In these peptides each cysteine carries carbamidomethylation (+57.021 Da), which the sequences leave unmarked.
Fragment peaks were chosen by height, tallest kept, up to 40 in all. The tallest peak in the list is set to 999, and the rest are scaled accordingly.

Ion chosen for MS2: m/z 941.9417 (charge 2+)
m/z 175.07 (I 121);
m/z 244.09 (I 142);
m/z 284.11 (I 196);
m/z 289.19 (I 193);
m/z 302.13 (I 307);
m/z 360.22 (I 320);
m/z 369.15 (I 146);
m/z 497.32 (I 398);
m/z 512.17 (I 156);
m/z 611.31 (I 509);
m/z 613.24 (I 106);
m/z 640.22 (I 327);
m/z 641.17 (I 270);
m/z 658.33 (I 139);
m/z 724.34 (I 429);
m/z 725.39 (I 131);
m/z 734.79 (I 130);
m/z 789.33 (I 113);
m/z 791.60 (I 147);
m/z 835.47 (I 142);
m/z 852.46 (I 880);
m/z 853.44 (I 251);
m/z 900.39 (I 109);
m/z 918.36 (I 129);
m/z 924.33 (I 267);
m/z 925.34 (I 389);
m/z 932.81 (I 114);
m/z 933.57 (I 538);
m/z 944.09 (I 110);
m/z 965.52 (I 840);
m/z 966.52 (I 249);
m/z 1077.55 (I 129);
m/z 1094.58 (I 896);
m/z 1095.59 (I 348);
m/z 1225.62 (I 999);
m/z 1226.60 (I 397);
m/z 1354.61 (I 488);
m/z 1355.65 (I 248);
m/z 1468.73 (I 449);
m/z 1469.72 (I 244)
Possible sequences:
* EGDLNEMEIQLNHANR, probability 0.99
Monoisotopic mass: 1881.8639 Da | Error: +2.6 ppm | Explained intensity: 85% | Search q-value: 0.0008 | Precursor neutral mass: 1881.869 Da | Residues whose order the peaks leave open: E1-D3
Peak assignments: 175.07: y1, 284.11: b3-H2O, 289.19: y2, 302.13: b3, 360.22: y3, 497.32: y4, 512.17: b5-NH3, 611.31: y5, 613.24: y10 2+, 640.22: b6-H2O, 658.33: b6, 724.34: y6, 725.39: y6 13C, 734.79: y12 2+, 789.33: b7, 791.60: y13 2+, 835.47: y7-NH3, 852.46: y7, 853.44: y7 13C, 900.39: b8-H2O, 918.36: b8, 932.81: precursor-H2O 2+, 965.52: y8, 966.52: y8 13C, 1077.55: y9-NH3, 1094.58: y9, 1095.59: y9 13C, 1225.62: y10, 1226.60: y10 13C, 1354.61: y11, 1355.65: y11 13C, 1468.73: y12, 1469.72: y12 13C

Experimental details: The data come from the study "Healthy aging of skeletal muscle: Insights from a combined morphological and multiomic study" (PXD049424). This sample is of Homo sapiens origin. Experimental condition: material: skeletal muscle biopsy; clinical group: healthy (no neuromuscular disorder); extract: whole tissue protein lysate, tryptic digest. The digestion used trypsin. The measurements used Orbitrap Fusion Lumos as the mass spectrometer and HCD for fragmentation. MS2 resolution: low (0.5 m/z tolerance).